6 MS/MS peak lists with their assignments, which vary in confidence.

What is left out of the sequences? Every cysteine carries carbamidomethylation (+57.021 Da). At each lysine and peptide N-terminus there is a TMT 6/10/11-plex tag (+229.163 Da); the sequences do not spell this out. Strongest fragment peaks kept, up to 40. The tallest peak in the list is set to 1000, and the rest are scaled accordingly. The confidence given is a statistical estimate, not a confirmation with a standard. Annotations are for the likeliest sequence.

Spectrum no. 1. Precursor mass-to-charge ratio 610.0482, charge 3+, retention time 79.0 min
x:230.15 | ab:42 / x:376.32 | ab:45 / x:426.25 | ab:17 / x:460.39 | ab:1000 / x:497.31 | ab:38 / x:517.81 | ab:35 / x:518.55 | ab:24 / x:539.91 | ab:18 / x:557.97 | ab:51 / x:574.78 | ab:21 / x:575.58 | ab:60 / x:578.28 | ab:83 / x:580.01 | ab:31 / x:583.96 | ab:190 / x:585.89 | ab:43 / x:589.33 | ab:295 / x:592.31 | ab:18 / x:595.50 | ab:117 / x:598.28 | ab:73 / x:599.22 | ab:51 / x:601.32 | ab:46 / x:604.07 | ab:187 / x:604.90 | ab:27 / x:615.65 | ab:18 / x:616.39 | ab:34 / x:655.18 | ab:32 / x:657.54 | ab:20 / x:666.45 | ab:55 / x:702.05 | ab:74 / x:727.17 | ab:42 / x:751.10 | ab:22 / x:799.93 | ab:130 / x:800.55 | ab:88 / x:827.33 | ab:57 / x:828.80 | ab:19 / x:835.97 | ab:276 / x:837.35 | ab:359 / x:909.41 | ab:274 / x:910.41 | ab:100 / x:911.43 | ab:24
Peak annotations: [(376.32, "y1"), (426.25, "b2"), (460.39, "y3++"), (497.31, "b3"), (517.81, "y4++"), (598.28, "b4"), (604.07, "prec-H2O+++"), (666.45, "y7++"), (702.05, "y8++"), (727.17, "b9++"), (909.41, "b7"), (910.41, "b7 isotope")]
Leading candidate: PVATPVDWKK
Reliability: almost certain, 99%
Competing matches: none
Calculated mass: 1827.1227 Da; Precursor mass error: +0.0 ppm; Matched intensity: 47%; Stretches of unproven order: P1-V2, P5-V6, W8-K9

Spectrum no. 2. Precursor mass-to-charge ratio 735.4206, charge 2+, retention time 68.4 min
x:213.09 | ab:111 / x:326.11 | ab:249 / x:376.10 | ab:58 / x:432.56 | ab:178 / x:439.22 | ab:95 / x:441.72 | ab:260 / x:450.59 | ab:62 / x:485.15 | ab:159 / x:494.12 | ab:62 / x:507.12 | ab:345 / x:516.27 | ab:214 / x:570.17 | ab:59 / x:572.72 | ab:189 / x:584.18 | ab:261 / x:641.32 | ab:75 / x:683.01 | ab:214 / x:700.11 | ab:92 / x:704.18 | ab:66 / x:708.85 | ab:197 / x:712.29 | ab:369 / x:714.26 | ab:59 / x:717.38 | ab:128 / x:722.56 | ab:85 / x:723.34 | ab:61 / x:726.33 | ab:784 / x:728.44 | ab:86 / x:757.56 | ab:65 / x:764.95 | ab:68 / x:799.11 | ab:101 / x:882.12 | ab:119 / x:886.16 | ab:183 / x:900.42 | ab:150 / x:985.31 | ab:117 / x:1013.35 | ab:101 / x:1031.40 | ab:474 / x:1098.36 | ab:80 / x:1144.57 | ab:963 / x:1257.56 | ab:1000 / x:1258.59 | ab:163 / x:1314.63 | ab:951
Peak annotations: [(213.09, "y2"), (326.11, "y3"), (439.22, "y4"), (485.15, "b3"), (570.17, "y5"), (584.18, "b4"), (641.32, "b5"), (726.33, "prec-H2O++"), (799.11, "b7"), (886.16, "y9"), (900.42, "b8"), (985.31, "y10"), (1013.35, "b9-H2O"), (1031.40, "b9"), (1098.36, "y11"), (1144.57, "b10"), (1257.56, "b11"), (1258.59, "b11 isotope"), (1314.63, "b12")]
Leading candidate: AALVGGTTMIIGH
Reliability: almost certain, 99%
Competing matches: none
Calculated mass: 1468.8275 Da; Precursor mass error: -0.6 ppm; Matched intensity: 67%; From protein: Dihydropyrimidinase-related protein 5 (Dpysl5, Q9EQF6); Stretches of unproven order: A1-A2, G6-T7

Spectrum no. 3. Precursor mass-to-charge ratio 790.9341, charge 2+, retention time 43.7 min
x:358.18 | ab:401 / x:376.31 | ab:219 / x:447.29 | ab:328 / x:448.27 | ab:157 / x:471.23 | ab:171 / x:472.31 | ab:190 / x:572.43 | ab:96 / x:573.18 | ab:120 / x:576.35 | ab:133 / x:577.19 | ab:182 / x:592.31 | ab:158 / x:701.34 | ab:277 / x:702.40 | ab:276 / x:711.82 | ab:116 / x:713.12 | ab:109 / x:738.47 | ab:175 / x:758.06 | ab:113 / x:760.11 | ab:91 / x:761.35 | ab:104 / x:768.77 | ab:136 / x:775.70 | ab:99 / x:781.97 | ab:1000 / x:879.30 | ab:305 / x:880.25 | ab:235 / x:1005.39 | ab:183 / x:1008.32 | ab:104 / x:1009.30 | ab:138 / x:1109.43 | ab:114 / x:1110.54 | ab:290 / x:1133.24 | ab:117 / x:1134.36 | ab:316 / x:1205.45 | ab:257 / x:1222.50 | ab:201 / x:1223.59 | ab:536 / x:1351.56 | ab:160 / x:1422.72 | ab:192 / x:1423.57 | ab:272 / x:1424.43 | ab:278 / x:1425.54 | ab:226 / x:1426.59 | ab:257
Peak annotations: [(358.18, "b1"), (376.31, "y1"), (447.29, "y2"), (471.23, "b2"), (572.43, "b3"), (576.35, "y3"), (701.34, "b4"), (879.30, "y6"), (1008.32, "y7"), (1109.43, "y8"), (1222.50, "y9")]
Leading candidate: QLTESSEEAK picked at isotope +1
Reliability: almost certain, 99%
Competing matches: none
Calculated mass: 1578.8507 Da; Matched intensity: 27%; From protein: Nuclear autoantigenic sperm protein (Nasp, Q99MD9); Stretches of unproven order: S5-E7

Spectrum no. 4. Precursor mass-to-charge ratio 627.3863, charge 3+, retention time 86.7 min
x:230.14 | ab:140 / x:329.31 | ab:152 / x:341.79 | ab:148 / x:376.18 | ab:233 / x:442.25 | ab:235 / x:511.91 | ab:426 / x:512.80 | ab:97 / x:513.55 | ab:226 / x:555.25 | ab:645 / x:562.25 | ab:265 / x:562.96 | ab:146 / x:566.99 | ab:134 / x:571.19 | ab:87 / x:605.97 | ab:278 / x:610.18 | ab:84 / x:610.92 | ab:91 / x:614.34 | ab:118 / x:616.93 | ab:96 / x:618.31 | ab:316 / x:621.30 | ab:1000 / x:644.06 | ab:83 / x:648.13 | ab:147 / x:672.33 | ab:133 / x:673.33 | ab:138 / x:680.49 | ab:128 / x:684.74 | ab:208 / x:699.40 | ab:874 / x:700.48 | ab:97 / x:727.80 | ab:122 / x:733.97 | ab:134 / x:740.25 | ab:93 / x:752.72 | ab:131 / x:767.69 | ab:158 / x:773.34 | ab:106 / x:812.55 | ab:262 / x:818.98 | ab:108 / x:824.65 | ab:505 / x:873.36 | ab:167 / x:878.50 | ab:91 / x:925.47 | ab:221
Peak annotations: [(376.18, "y1"), (614.34, "b4"), (621.30, "prec-H2O+++")]
Leading candidate: EVVGAVELLLNHK picked at isotope +1
Reliability: less likely, 30%
Competing matches: none

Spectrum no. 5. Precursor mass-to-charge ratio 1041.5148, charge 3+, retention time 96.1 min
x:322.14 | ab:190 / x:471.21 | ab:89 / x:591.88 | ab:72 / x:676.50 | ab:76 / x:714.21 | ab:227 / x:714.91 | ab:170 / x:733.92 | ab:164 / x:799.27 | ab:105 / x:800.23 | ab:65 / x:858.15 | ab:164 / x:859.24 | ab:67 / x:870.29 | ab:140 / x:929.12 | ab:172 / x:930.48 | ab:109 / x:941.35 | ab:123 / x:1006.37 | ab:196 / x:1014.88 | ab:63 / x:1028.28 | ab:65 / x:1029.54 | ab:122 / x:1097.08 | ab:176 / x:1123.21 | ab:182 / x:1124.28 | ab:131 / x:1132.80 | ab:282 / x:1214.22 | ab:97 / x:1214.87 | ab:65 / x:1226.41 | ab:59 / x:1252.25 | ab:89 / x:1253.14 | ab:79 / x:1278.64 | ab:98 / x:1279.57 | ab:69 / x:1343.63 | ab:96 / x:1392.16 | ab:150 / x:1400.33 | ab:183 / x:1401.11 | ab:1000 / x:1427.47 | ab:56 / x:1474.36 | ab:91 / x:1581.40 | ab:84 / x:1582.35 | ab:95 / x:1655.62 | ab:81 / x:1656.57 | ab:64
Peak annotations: [(322.14, "y2"), (471.21, "b2"), (676.50, "y11++"), (714.21, "b13++"), (733.92, "y12++"), (799.27, "b6"), (800.23, "b6 isotope"), (858.15, "y6"), (859.24, "y6 isotope"), (870.29, "b7"), (929.12, "y7"), (941.35, "b8"), (1097.08, "b20++"), (1123.21, "y9"), (1124.28, "y9 isotope"), (1132.80, "b21++"), (1214.22, "b22++"), (1226.41, "y23++"), (1252.25, "y10"), (1253.14, "y10 isotope"), (1278.64, "b23++"), (1343.63, "b24++"), (1392.16, "b25-NH3++ or b25-H2O++"), (1401.11, "b25++"), (1427.47, "b13"), (1474.36, "b26++"), (1581.40, "y13"), (1582.35, "y13 isotope"), (1655.62, "b15"), (1656.57, "b15 isotope")]
Leading candidate: LQSLGAAASTANLLDDVEGHAYEEDFR picked at isotope +1
Reliability: almost certain, 99%
Competing matches: none
Calculated mass: 3120.5203 Da; Matched intensity: 80%; From protein: CUE domain-containing protein 1 (Cuedc1, Q8R3V6); Stretches of unproven order: L1-Q2, S3-L4, G5-A6, S9-L13, G19-H20

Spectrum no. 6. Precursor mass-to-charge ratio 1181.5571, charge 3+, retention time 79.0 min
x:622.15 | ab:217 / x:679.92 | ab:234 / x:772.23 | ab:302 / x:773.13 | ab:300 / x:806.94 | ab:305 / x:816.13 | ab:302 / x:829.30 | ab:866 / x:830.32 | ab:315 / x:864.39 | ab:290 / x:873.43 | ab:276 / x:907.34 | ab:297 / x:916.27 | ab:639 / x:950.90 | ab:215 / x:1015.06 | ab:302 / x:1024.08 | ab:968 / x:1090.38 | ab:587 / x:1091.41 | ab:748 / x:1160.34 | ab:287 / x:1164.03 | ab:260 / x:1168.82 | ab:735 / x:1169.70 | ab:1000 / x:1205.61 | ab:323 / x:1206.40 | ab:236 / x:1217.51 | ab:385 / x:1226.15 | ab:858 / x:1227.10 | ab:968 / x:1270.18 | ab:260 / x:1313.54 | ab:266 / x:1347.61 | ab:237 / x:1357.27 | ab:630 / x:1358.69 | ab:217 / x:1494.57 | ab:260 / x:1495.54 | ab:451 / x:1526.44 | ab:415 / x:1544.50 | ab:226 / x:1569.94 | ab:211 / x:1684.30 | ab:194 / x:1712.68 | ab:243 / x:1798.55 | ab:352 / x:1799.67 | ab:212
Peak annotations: [(679.92, "b10++"), (772.23, "b4"), (816.13, "b12++"), (829.30, "y8"), (830.32, "y8 isotope"), (873.43, "b13++"), (907.34, "b14-H2O++"), (916.27, "y9"), (950.90, "b15-H2O++"), (1090.38, "y11"), (1160.34, "b19-NH3++ or b19-H2O++"), (1168.82, "b19++"), (1205.61, "y12"), (1217.51, "b20-H2O++"), (1270.18, "b21++"), (1313.54, "b22++"), (1357.27, "b23++"), (1358.69, "b10"), (1494.57, "y15"), (1526.44, "b26++"), (1544.50, "b11"), (1684.30, "b30++")]
Leading candidate: RQEELEN[Deamidated]GTAWSLSSESSDDSSSPQLSGTAR picked at isotope +1
Reliability: highly likely, 90%
Competing matches: none
Calculated mass: 3540.6291 Da; Matched intensity: 50%; From protein: Rho family-interacting cell polarization regulator 1 (Ripor1, Q68FE6); Stretches of unproven order: R1-E4, L5-A10, S14-E16, S17-D19, P24-L26, S27-A30

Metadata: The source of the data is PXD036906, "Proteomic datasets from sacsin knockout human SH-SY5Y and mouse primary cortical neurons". The origin of the sample is Mus musculus. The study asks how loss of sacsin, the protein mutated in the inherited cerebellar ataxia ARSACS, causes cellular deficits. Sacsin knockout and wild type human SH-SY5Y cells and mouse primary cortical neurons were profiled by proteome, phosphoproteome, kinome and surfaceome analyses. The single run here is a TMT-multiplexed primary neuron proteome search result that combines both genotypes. Enzyme: trypsin. Fragmentation was carried out by CID. MS2 resolution: low (0.5 m/z tolerance).